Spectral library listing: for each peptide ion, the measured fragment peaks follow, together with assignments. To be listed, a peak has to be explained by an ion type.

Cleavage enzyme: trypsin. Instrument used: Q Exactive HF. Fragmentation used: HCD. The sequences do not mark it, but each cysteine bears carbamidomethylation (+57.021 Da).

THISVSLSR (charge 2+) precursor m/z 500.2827
158.093 12 y1-17
175.119 49 y1
201.124 11 int IS
211.119 90 a2
221.103 37 b2-18
223.155 51 int HI-28
239.114 957 b2
245.124 21 y2-17
251.150 57 int HI
262.151 17 y2
334.187 28 b3-18
352.198 250 b3
421.219 25 b4-18
439.230 28 b4
440.755 13 y8-18^2
449.759 140 y8^2
462.267 86 y4
491.277 17 precursor-18^2
520.289 16 b5-18
561.336 93 y5
630.354 25 y6-18
648.367 738 y6
743.442 29 y7-18
761.451 999 y7
Confidence: 0.99

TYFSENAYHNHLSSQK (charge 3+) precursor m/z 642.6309
207.112 26 int FS-28
217.082 17 int SE
235.107 18 int FS
237.123 999 a2
244.093 13 int EN
257.160 14 y2-18
258.144 17 y2-17
265.118 254 b2
275.172 13 y2
303.129 12 int SSQ
362.203 34 y3
394.176 17 b3-18
402.161 15 int SENA
412.188 18 b3
431.223 13 y4-18
449.235 79 y4
557.278 18 y9^2
562.319 25 y5
649.813 45 y11^2
699.374 36 y6
705.332 18 y12-18^2
705.829 23 y12-17^2
714.335 35 y12^2
748.847 33 y13-18^2
749.335 39 y13-17^2
757.853 185 y13^2
813.426 63 y7
822.378 41 y14-18^2
822.876 102 y14-17^2
831.386 351 y14^2
950.484 59 y8
1113.541 36 y9
1184.579 15 y10
Confidence: 0.99

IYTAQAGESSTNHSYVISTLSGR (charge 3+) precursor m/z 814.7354
173.092 84 int TA
175.119 59 y1
200.103 135 int AQ
237.124 52 int YT-28
247.108 57 int YT-18
249.160 999 a2
265.118 97 int YT
277.155 599 b2
301.151 149 int TAQ
319.172 113 y3
360.192 191 b3-18
372.189 69 int TAQA
378.202 276 b3
431.229 172 b4-18
432.260 47 y4
449.241 51 b4
464.216 79 int YTAQ
533.304 99 y5
559.290 64 b5-18
577.301 66 b5
610.325 46 y11^2
620.336 398 y6
648.338 53 b6
733.419 339 y7
761.390 78 y14^2
804.904 284 y15^2
808.736 127 precursor-18^3
832.489 206 y8
869.421 90 y16^2
888.930 45 y17-18^2
889.429 107 y17-17^2
897.935 890 y17^2
924.450 69 y18-18^2
924.947 165 y18-17^2
933.453 909 y18^2
988.476 100 y19-18^2
988.971 463 y19-17^2
995.552 201 y9
997.481 262 y19^2
1024.493 60 y20-17^2
1033.000 450 y20^2
1074.520 90 y21-18^2
1075.014 171 y21-17^2
1082.583 361 y10
1083.517 795 y21^2
1165.054 115 y22^2
1219.645 133 y11
1333.690 72 y12
1608.806 58 y15
Confidence: 0.99

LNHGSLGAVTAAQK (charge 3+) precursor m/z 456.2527
171.113 39 int LG
173.092 119 int TA
173.128 65 int SL-28
183.113 25 int SL-18
200.103 59 int AQ
201.123 50 int SL
228.134 29 b2
244.129 62 int TAA
252.109 26 int NH
257.161 91 y2-18
258.145 143 y2-17
259.650 55 y5^2
271.140 24 int AAQ
275.172 96 y2
300.179 25 y6-18^2
329.182 26 y3-17
346.209 277 y3
365.193 49 b3
372.188 62 int TAAQ
396.163 22 int NHGS
417.246 356 y4
422.215 30 b4
491.236 53 b5-18
501.266 22 y5-17
509.246 94 b5
518.294 999 y5
599.352 27 y6-18
604.320 50 b6-18
617.362 270 y6
622.331 59 b6
651.354 25 a7
661.340 30 b7-18
662.328 42 b7-17
679.352 197 b7
688.399 41 y7
722.393 94 a8
732.376 76 b8-18
733.364 69 b8-17
745.424 68 y8
750.390 551 b8
849.454 79 b9
Confidence: 0.99